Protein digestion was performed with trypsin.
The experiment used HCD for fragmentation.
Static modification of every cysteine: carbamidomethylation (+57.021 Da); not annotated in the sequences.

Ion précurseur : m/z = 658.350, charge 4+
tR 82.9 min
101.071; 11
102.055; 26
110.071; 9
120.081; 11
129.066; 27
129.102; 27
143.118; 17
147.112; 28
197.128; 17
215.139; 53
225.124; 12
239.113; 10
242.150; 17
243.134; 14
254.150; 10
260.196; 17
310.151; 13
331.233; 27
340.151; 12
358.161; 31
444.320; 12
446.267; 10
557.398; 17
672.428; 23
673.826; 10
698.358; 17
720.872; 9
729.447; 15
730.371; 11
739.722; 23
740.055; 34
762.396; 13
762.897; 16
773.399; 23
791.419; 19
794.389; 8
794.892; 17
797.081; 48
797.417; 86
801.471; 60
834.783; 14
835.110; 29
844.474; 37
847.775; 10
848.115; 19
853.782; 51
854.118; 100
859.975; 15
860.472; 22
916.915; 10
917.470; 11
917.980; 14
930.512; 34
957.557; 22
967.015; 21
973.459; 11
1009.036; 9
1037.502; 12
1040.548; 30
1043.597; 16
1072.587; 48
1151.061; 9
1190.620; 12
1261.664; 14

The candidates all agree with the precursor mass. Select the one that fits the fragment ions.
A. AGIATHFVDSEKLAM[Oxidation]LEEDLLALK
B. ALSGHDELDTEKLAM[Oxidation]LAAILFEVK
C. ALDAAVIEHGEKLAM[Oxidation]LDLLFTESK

Chosen: A (AGIATHFVDSEKLAM[Oxidation]LEEDLLALK). A count of matched b and y ions gives 27 for A, 2 for B and 2 for C.

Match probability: 99%
Fragment annotation: 147.112: y1 | 260.196: y2 | 331.233: y3 | 444.320: y4 | 557.398: y5 | 672.428: y6 | 801.471: y7 | 930.512: y8 | 1043.597: y9 | 1190.620: y10 | 1261.664: y11 | 859.975: y15++ | 917.470: y16++ | 967.015: y17++ | 1040.548: y18++ | 739.722: y19+++ | 773.399: y20+++ | 797.081: y21+++ | 834.783: y22+++ | 853.782: y23+++ | 129.066: b2 | 242.150: b3 | 698.358: b7 | 797.417: b8 | 720.872: b14++ | 794.389: b15++ | 1037.502: b19++ | 129.102: y1-H2O | 101.071: a2 | 215.139: LE-CO internal | 225.124: LE-H2O internal | 239.113: TH internal | 243.134: LE internal | 310.151: ATH internal | 340.151: EDL-H2O internal | 358.161: EDL internal | 102.055: imm. E | 110.071: imm. H | 120.081: imm. F | 740.055: y19+++ M+1 | 835.110: y22+++ M+1 | 854.118: y23+++ M+1 | 860.472: y15++ M+1